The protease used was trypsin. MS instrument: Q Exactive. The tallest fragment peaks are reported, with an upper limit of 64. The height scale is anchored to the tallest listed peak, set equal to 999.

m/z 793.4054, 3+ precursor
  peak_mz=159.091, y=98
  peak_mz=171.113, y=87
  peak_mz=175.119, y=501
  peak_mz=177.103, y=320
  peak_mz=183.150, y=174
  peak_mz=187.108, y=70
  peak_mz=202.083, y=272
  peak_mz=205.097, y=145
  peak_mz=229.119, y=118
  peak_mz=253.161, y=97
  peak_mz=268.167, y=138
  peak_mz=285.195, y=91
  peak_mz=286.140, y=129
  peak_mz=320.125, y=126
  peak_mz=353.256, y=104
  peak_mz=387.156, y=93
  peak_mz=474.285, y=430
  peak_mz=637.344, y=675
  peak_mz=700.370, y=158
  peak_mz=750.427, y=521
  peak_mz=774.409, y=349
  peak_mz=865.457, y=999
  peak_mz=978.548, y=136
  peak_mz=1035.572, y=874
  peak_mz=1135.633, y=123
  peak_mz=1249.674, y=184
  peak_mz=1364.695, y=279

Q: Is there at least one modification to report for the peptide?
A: No modifications to list.

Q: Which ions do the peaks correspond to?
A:
175.12 y1 +R
474.29 y3 +WL
637.34 y4 +Y
750.43 y5 +L
865.46 y6 +D
978.55 y7 +I
1035.57 y8 +G
1249.67 y10 +DV
1364.70 y11 +D
205.10 b2 +GF
320.13 b3 +D
700.37 b7
177.10 a2
171.11 internal LG
202.08 internal SN
229.12 internal ID
268.17 internal PLG
286.14 internal GID
159.09 imm. W

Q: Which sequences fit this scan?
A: GFDPLGLSNIDDVGIDLYWLR
Confidence: 99%
Close rivals: nothing close

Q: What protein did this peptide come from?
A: Fucoxanthin chl a/c light-harvesting protein (Lhcr7, B8BYV4, Thalassiosira pseudonana), residues 56 to 76 (shared; other genes: 1).